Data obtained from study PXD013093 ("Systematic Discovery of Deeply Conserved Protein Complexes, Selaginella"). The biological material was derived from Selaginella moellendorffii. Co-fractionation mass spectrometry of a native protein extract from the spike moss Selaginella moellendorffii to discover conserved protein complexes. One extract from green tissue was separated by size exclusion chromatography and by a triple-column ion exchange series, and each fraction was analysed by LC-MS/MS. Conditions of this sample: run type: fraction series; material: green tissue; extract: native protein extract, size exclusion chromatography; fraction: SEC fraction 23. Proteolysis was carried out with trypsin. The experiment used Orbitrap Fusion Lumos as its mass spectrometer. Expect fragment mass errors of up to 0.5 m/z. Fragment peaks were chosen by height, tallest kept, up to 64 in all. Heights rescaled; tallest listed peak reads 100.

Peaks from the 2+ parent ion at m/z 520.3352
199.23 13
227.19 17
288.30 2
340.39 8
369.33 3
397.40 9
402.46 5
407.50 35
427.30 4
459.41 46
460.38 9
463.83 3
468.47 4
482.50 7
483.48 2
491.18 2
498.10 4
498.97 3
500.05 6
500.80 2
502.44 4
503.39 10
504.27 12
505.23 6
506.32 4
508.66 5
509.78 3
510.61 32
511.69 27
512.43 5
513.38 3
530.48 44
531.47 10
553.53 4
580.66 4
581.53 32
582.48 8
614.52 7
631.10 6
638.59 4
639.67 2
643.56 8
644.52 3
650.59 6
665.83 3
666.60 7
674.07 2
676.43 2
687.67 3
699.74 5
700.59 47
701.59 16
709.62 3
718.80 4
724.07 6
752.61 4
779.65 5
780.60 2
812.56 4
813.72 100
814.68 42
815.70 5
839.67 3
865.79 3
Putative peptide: IILGLAGNLR
Estimated probability: 99%
Modified residues: none; Chemical formula: C47H86N14O12; Theoretical neutral mass: 1038.6550 Da; Precursor error: +0.8 ppm; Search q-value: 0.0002; Precursor neutral mass: 1038.656 Da; Stretches of unproven order: none
Peak identities: 199.23: a2, 227.19: b2, 288.30: y2, 340.39: b3, 397.40: b4, 402.46: y3, 407.50: y8 2+, 459.41: y4, 460.38: y4 isotope, 482.50: a5, 510.61: b5, 530.48: y5, 531.47: y5 isotope, 553.53: a6, 581.53: b6, 582.48: b6 isotope, 638.59: b7, 639.67: b7 isotope, 643.56: y6, 644.52: y6 isotope, 700.59: y7, 701.59: y7 isotope, 752.61: b8, 813.72: y8, 814.68: y8 isotope, 865.79: b9